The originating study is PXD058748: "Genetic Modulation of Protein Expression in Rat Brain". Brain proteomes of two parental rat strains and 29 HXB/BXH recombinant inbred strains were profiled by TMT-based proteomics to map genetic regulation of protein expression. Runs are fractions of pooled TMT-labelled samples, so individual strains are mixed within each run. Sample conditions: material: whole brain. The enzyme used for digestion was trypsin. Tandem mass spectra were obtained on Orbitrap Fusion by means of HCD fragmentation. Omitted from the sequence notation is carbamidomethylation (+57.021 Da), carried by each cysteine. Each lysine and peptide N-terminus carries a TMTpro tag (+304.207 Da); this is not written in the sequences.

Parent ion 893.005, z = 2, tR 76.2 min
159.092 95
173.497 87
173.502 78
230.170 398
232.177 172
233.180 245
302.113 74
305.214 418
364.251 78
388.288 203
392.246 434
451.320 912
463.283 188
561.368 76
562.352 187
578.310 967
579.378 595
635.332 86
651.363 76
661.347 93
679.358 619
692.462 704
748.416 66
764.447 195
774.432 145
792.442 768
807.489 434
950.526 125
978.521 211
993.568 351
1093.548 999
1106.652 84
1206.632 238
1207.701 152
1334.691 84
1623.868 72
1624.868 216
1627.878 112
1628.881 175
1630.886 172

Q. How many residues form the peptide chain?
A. The peptide has 10 residues.

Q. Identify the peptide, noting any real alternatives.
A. SADTLWDIQK, very high

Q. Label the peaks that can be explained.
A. 159.092 -> imm(W); 302.113 -> internal-WD; 305.214 -> cleaved tag; 364.251 -> a1; 392.246 -> b1; 451.320 -> y1; 463.283 -> b2; 561.368 -> y2-H2O; 562.352 -> y2-NH3; 578.310 -> b3; 579.378 -> y2; 651.363 -> a4; 661.347 -> b4-H2O; 679.358 -> b4; 692.462 -> y3; 764.447 -> a5; 774.432 -> b5-H2O; 792.442 -> b5; 807.489 -> y4; 950.526 -> a6; 978.521 -> b6; 993.568 -> y5; 1093.548 -> b7; 1106.652 -> y6; 1206.632 -> b8; 1207.701 -> y7; 1334.691 -> b9

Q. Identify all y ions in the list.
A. y1, y2, y3, y4, y5, y6 and y7.

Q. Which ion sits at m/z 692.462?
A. m/z 692.462 represents y3, namely the last 3 residues (IQK), charge 1+.